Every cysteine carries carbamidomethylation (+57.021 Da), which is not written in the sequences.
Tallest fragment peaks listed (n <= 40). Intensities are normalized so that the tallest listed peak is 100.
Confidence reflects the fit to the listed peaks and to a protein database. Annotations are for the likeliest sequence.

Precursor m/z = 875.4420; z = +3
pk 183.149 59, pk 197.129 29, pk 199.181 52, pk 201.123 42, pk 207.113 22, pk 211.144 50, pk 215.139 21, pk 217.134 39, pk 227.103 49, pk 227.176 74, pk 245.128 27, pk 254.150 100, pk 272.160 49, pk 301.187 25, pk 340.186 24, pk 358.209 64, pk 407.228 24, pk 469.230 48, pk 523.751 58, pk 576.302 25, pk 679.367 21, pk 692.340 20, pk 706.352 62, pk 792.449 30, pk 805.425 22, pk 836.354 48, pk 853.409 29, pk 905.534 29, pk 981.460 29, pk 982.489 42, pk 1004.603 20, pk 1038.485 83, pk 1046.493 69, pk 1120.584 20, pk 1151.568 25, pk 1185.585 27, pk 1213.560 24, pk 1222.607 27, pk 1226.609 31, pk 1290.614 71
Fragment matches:
m/z 576.302: y5
m/z 853.409: y7
m/z 981.460: y9
m/z 1038.485: y10
m/z 1151.568: y11
m/z 1222.607: y12
m/z 272.160: b3
m/z 254.150: b3-H2O
m/z 692.340: int PVSFFN
Leading candidate: ASLYPVSFFNIYALGGANYSNVEK (prob. 90%)
PTMs: none; Formula: C123H178N28O36; Precursor error: +3.2 ppm; Matched intensity: 24%; Cleavages seen: 7 of 23; Organism: Aliivibrio salmonicida; Precursor neutral mass: 2623.304 Da; Order not shown by the fragments: A1-L3, Y4-Y12, G16-A17, N18-Y19, S20-K24

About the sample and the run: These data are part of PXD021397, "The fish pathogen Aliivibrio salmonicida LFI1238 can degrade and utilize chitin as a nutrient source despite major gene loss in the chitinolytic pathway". The sample derives from Aliivibrio salmonicida LFI1238. Recorded for this sample: strain: LFI1238; medium: minimal medium with 1% beta-chitin as sole carbon source; time: mid-exponential phase. Cleaved with trypsin. Acquisition details: instrument Q Exactive, fragmentation HCD.